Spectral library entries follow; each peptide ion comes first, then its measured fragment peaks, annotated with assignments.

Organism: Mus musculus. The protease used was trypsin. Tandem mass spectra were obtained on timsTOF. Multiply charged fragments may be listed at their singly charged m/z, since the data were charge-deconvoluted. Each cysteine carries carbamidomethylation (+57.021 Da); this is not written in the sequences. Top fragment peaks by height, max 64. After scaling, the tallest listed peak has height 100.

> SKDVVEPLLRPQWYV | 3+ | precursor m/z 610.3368
129.102	35	?
130.065	17	?
130.086	4	?
132.081	4	?
132.101	4	?
136.076	100	immonium Y
143.118	10	?
147.113	5	?
152.057	23	?
157.133	5	?
159.091	34	immonium W
166.086	4	b3++
171.113	4	?
173.129	6	?
177.102	4	?
182.081	4	?
183.149	7	?
185.129	5	?
187.108	6	?
187.144	5	?
199.107	6	b2-NH3
201.123	8	?
211.144	6	?
213.087	4	?
215.139	10	?
216.134	12	b2
223.108	6	?
226.119	8	?
229.118	5	?
229.154	5	?
230.114	16	?
234.145	5	?
235.107	33	?
239.095	6	?
263.103	37	?
281.149	17	y2
283.133	5	?
285.010	4	?
299.061	6	?
313.150	4	b3-H2O
314.172	5	internal-DVV
331.161	13	b3
355.069	39	?
371.193	5	?
376.187	10	?
427.227	5	?
430.230	12	b4
529.298	9	b5
559.270	4	?
658.339	11	b6
705.440	7	internal-PLLRPQ
773.452	22	?
774.927	4	b13++
819.369	5	?
844.490	24	?
863.522	8	?
891.518	15	?
961.516	5	y7
1020.551	4	?
1026.589	6	?
1054.576	9	?
1119.636	5	?
1362.776	16	b12
1520.864	12	?
Match confidence: secure